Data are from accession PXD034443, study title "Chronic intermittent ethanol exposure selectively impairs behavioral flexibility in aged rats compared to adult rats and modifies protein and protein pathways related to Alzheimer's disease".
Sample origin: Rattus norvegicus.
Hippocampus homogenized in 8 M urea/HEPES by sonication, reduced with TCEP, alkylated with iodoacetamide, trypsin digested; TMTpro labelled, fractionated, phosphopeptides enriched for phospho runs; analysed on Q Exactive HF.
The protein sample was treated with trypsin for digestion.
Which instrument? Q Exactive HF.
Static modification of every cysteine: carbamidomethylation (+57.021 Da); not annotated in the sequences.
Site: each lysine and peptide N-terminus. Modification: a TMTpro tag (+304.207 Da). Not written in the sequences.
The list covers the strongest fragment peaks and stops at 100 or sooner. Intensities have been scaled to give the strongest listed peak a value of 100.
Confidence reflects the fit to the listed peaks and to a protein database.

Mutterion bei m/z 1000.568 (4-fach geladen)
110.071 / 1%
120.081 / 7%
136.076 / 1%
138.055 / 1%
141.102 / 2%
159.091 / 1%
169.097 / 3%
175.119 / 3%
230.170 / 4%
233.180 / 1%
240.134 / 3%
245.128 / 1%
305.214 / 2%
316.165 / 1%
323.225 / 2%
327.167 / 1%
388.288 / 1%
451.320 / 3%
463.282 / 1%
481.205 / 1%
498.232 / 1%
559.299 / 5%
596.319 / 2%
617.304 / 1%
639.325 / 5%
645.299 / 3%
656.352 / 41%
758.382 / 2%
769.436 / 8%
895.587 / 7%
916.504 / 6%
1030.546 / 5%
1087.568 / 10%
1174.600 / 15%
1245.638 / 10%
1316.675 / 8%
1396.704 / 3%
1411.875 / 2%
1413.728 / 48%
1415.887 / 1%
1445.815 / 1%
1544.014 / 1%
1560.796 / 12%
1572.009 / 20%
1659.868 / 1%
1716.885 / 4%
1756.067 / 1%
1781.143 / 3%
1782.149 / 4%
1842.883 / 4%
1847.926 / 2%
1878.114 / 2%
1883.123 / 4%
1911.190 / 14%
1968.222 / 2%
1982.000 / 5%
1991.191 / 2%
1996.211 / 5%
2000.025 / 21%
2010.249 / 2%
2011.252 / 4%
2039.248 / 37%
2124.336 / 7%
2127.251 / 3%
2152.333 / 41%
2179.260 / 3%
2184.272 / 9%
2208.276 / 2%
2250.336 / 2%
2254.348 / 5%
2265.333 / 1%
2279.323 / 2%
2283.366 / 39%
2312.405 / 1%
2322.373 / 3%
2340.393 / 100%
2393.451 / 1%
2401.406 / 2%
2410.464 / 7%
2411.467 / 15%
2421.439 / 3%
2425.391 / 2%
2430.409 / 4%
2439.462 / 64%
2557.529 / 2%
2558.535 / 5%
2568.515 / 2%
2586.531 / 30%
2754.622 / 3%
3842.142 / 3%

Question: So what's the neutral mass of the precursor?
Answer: First m/z − 1.00728, then × 4: 3998.243 Da.

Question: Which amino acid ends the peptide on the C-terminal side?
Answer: Arginine, written R.

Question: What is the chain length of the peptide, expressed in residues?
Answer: 28 residues in total.

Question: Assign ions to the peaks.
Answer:
175.119,y1
559.299,y4
656.352,y5
769.436,y6
916.504,y7
1030.546,y8
1087.568,y9
1174.600,y10
1245.638,y11
1316.675,y12
1413.728,y13
1560.796,y14
1659.868,y15
1716.885,y16
1847.926,y17
463.282,b2
895.587,b3
1572.009,b6
1782.149,b8
1911.190,b9
2039.248,b10
2152.333,b11
2283.366,b12
2340.393,b13
2439.462,b14
2586.531,b15
2754.622,b17
639.325,y5-NH3
1396.704,y13-NH3
2322.373,b13-H2O
2421.439,b14-H2O
2568.515,b15-H2O
1544.014,a6
2011.252,a10
2124.336,a11
2312.405,a13
2411.467,a14
2558.535,a15
141.102,int. PA-CO
169.097,int. PA
240.134,int. PAA
245.128,int. PF
316.165,int. FPA
327.167,int. PAAS
498.232,int. PAASGN
120.081,imm(F)
159.091,imm(W)
305.214,tag ion

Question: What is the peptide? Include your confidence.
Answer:
#1 GTKPFKPLEQLMGVFPAASGNFLPPTWR, 0.99

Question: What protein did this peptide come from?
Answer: 5'-3' exoribonuclease (Xrn2, A6K799), residues 588 to 615 (shared; other genes: 1).